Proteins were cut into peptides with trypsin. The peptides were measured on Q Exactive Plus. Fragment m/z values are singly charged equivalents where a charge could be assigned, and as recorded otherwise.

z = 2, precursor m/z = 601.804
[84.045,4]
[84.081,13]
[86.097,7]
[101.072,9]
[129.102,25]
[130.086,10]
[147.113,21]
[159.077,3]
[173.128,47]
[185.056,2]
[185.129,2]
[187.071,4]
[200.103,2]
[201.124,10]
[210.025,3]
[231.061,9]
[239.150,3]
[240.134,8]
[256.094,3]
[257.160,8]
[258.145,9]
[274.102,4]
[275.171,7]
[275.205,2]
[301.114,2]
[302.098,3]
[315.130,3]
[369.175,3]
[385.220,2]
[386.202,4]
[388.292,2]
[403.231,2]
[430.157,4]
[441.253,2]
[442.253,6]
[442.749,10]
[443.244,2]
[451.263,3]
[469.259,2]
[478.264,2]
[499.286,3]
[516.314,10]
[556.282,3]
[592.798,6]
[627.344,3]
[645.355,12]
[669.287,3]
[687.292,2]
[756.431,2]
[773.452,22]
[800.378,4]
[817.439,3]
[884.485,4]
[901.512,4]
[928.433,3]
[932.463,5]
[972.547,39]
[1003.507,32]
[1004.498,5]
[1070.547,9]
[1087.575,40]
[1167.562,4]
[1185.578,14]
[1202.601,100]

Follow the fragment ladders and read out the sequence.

The neutral mass of the precursor (m/z 601.804, 2+) is 1201.593 Da.

For the y series, read from the C-terminus and start from water plus a proton (19.018):
y1 147.113: +128.095 = K
y2 275.171: +128.058 = Q
y3 403.231: +128.060 = Q
y4 516.314: +113.083 = L/I
y5 645.355: +129.041 = E
y6 773.452: +128.097 = K
y7 901.512: +128.060 = Q
y8 972.547: +71.035 = A
y9 1087.575: +115.028 = possibly D
Spacing between the final y ion and MH+: 115.03 = D

b series, N-terminal end first, starting from the mass of a proton (1.007):
b2 231.061: +230.054 = possibly D + D
b3 302.098: +71.037 = A
b4 430.157: +128.059 = Q
b6 687.292: +257.135 = tentatively A + W, or E + K, or R + T, order unknown
b7 800.378: +113.086 = L/I
b8 928.433: +128.055 = Q
From the final b ion to the full peptide (MH+, water subtracted): 256.16 = tentatively K + Q, order unknown

These steps get as far as D(115.028 Da)AQKELQQK, leaving the gaps open. Leu and Ile weigh the same, so both are written L.

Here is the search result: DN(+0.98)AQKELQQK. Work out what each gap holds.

N(+0.98) weighs 115.027, for the gap of 115.028.
Calculated mass 1201.594 Da; observed 1201.593 Da.

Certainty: high
Fragment matches:
imm(E-H2O) 84.045
imm(K-NH3) 84.081
imm(L/I) 86.097
imm(Q) 101.072
y1-H2O 129.102
y1-NH3 130.086
y1 147.113
N(+0.98)A-CO internal 159.077
N(+0.98)A internal 187.071
AQ internal 200.103
b2 231.061
y2-H2O 257.160
y2-NH3 258.145
a3 274.102
y2 275.171
b3 302.098
N(+0.98)AQ internal 315.130
y3-H2O 385.220
y3-NH3 386.202
y3 403.231
b4 430.157
y7-H2O 2+ 442.253
y7-NH3 2+ 442.749
y7 2+ 451.263
y8-NH3 2+ 478.264
y4-NH3 499.286
y4 516.314
prec-H2O 2+ 592.798
y5-H2O 627.344
y5 645.355
b6-H2O 669.287
b6 687.292
y6-NH3 756.431
y6 773.452
b7 800.378
y7-NH3 884.485
y7 901.512
b8 928.433
y8 972.547
y9-NH3 1070.547
y9 1087.575
prec 1202.601